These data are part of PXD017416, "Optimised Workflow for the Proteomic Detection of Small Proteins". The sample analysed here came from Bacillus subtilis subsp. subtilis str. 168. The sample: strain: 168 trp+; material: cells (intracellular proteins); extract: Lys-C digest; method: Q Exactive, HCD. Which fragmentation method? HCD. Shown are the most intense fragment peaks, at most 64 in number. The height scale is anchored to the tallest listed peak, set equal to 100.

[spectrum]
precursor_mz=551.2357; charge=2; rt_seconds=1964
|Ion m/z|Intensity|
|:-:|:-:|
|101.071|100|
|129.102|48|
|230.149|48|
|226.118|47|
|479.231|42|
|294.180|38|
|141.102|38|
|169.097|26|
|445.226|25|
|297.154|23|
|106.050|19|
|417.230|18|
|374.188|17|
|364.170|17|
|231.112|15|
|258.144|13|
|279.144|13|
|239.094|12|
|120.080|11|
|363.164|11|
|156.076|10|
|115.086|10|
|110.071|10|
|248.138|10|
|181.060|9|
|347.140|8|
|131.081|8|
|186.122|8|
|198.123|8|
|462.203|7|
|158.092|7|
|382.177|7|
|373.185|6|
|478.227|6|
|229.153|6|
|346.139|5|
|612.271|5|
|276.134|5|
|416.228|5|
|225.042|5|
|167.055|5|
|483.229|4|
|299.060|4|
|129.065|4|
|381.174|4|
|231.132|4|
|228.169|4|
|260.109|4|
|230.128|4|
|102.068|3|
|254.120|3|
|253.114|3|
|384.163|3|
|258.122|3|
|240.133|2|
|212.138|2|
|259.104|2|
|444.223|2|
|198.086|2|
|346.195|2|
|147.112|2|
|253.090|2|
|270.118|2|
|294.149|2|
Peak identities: y1 156.076 | y2 270.118 | y3 384.163 | y4 483.229 | y5 612.271 | y2-NH3 253.090 | b2-CH4SO 198.086 | immonium H 110.071
Hits:
1. NM(ox)DLEVNNH - tentative
Neutral mass: 1100.457 Da